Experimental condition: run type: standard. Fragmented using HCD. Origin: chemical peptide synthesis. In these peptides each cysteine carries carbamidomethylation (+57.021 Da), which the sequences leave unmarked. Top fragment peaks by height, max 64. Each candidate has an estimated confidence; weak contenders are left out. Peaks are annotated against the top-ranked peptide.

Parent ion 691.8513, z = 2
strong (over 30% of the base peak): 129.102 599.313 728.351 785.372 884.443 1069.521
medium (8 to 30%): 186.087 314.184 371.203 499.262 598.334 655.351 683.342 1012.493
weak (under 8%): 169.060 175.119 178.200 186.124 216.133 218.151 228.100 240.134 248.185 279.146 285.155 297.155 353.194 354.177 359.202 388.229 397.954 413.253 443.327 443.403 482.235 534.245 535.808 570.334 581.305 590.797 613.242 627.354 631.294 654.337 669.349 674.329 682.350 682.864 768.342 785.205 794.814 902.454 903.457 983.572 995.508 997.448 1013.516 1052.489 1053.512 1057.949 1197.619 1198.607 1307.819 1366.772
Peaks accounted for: 175.12 is y1, 534.25 is y5, 631.29 is y6, 728.35 is y7, 785.37 is y8, 884.44 is y9, 1012.49 is y10, 1069.52 is y11, 1197.62 is y12, 599.31 is y12²⁺, 186.09 is b2, 314.18 is b3, 371.20 is b4, 499.26 is b5, 598.33 is b6, 655.35 is b7, 768.34 is y8-NH3, 1052.49 is y11-NH3, 590.80 is y12-NH3²⁺, 169.06 is b2-NH3, 297.16 is b3-NH3, 353.19 is b4-H2O, 354.18 is b4-NH3, 482.24 is b5-NH3, 581.31 is b6-NH3, 570.33 is a6, 627.35 is a7, 683.34 is p-NH3²⁺, 186.12 is internal-KG, 285.16 is internal-GQV, 413.25 is internal-KGQV
Peptide call: GQKGQVGPPGAACR
Conf.: 99%
PTMs: only the fixed ones | Molecular formula: C56H95N21O18S | Error: -0.3 ppm | Bond coverage: 9 of 13 | Neutral mass: 1381.688 Da